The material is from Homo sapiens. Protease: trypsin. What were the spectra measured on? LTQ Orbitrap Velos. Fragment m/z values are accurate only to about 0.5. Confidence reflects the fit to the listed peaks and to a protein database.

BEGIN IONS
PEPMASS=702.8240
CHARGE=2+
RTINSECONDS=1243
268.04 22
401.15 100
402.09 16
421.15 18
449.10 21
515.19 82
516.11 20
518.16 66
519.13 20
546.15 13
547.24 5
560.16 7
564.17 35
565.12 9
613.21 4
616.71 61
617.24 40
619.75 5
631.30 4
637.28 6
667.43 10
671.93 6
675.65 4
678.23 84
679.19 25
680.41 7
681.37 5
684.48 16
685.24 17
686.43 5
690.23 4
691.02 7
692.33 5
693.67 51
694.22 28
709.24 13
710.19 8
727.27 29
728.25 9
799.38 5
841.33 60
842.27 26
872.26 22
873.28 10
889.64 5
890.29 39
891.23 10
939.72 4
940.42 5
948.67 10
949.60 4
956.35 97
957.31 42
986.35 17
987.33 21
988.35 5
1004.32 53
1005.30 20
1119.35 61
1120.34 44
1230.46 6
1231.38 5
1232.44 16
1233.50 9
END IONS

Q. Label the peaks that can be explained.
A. 401.15 -> y3 | 515.19 -> y4 | 678.23 -> y5 | 841.33 -> y6 | 956.35 -> y7 | 1119.35 -> y8 | 560.16 -> y8++ | 1232.44 -> y9 | 616.71 -> y9++ | 667.43 -> y10++ | 449.10 -> b4 | 564.17 -> b5 | 727.27 -> b6 | 890.29 -> b7 | 1004.32 -> b8 | 1230.46 -> b10 | 268.04 -> b3-H2O | 546.15 -> b5-H2O | 709.24 -> b6-H2O | 872.26 -> b7-H2O | 986.35 -> b8-H2O | 987.33 -> b8-NH3 | 421.15 -> a4 or y6++ | 693.67 -> parent-H2O++ | 402.09 -> y3 M+1 | 516.11 -> y4 M+1 | 547.24 -> b5-H2O M+1 | 565.12 -> b5 M+1 | 679.19 -> y5 M+1 | 710.19 -> b6-H2O M+1 | 728.25 -> b6 M+1 | 842.27 -> y6 M+1 | 873.28 -> b7-H2O M+1 | 891.23 -> b7 M+1 | 957.31 -> y7 M+1 | 988.35 -> b8-NH3 M+1 | 1005.30 -> b8 M+1 | 1120.34 -> y8 M+1 | 1231.38 -> b10 M+1 | 1233.50 -> y9 M+1

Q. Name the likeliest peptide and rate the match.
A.
1. ATLYDYYNPER | almost certain, 99%

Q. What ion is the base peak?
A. m/z 401.15: y3, the last 3 residues (PER), charge 1+.

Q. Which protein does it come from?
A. Complement C4-A (C4A, P0C0L4), residues 1554 to 1564 (other genes whose proteins hold it: 1).

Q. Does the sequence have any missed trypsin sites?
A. It has none.

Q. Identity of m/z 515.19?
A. The ion observed at m/z 515.19 is y4. It represents the last 4 residues (NPER), charge 1+.